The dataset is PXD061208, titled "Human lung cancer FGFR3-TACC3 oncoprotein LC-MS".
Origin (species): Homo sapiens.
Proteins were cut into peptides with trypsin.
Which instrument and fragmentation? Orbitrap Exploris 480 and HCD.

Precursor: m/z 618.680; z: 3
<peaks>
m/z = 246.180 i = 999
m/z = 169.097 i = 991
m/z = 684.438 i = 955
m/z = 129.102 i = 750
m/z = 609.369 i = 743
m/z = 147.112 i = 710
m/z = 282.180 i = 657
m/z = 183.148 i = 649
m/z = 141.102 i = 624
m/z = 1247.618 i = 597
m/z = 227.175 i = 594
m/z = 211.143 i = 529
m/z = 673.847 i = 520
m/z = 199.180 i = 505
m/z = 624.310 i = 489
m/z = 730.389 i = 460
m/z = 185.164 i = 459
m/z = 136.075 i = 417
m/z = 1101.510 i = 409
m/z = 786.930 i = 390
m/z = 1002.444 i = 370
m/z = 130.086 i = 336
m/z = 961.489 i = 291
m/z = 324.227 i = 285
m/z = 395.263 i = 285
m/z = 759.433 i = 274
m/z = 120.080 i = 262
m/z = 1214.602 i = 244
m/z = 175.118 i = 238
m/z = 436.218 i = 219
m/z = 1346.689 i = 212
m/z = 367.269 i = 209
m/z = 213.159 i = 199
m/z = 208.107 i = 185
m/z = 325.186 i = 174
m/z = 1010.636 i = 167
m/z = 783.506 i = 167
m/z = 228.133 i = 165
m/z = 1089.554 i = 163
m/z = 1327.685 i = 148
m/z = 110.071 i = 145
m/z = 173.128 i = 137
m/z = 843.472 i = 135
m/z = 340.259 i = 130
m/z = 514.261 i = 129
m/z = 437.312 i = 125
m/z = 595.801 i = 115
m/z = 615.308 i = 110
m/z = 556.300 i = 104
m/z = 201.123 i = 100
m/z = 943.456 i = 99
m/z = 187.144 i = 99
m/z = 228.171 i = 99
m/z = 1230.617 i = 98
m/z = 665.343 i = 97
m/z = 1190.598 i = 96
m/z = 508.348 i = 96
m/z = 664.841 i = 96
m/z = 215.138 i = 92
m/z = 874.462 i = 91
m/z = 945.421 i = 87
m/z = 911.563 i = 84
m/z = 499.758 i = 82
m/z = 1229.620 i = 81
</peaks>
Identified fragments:
147.11	y1
246.18	y2
759.43	y6
874.46	y7
961.49	y8
1089.55	y9
1190.60	y10
595.80	y10++
1247.62	y11
624.31	y11++
1346.69	y12
673.85	y12++
730.39	y13++
786.93	y14++
843.47	y15++
169.10	b2
282.18	b3
395.26	b4
508.35	b5
129.10	y1-H2O
130.09	y1-NH3
228.17	y2-H2O
615.31	y11-H2O++
664.84	y12-H2O++
141.10	a2
367.27	a4
183.15	internal PI-CO
185.16	internal LV-CO
199.18	internal II-CO
211.14	internal PI
213.16	internal LV
227.18	internal II
324.23	internal PII
340.26	internal IIL
437.31	internal PIIL
514.26	internal DLRE
665.34	y12-H2O++ 13C
Proposed sequence: APIILVGTQSDLREDVK
Confidence in the match: confident
Formula: C81H140N22O27
Bonds covered: 12 of 16
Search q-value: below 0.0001
From protein: Rho-related GTP-binding protein RhoU (RHOU, Q7L0Q8)
Protein's organism: Homo sapiens